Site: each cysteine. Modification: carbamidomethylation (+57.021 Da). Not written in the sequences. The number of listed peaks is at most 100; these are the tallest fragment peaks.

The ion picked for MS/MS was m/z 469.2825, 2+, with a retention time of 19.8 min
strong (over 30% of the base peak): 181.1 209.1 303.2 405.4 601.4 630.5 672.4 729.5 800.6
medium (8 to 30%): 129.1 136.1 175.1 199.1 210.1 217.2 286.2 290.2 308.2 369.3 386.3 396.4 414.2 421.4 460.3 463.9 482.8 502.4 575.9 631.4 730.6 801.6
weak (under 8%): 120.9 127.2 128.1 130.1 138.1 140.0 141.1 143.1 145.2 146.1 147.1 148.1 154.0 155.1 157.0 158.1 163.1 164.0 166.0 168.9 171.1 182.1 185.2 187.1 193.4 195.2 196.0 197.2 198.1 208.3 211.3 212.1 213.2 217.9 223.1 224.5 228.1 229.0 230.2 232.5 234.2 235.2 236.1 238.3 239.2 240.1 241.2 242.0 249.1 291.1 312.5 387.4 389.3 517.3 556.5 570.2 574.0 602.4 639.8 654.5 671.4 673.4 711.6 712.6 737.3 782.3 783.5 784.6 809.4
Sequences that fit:
  HAVIVDRK [99%]
Molecular formula: C41H72N14O11 | Theoretical neutral mass: 936.5505 Da | Explained intensity: 55% | Backbone bonds with an ion: 6 of 7 | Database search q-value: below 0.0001 | Organism: Mycolicibacterium smegmatis
What each peak is: 129.1 [y1-H2O] | 147.1 [y1] | 181.1 [a2] | 209.1 [b2] | 286.2 [y2-NH3] | 290.2 [b3-H2O] | 303.2 [y2] | 308.2 [b3] | 396.4 [b7 2+] | 421.4 [b4] | 460.3 [prec-H2O 2+] | 502.4 [b5-H2O] | 517.3 [y4] | 630.5 [y5] | 631.4 [y5 M+1] | 729.5 [y6] | 730.6 [y6 M+1] | 783.5 [y7-NH3] | 784.6 [y7-NH3 M+1] | 800.6 [y7] | 801.6 [y7 M+1]

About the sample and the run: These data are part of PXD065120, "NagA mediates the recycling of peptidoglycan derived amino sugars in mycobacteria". organism=Mycolicibacterium smegmatis. Sample details: material: whole cells; medium: Middlebrook 7H9; time: mid-exponential phase (OD600 0.8); genotype: wild type. Proteins were subjected to digestion with trypsin. The mass spectrometer used for acquisition was Orbitrap Fusion. Fragment masses are of low resolution, good to about 0.5 m/z.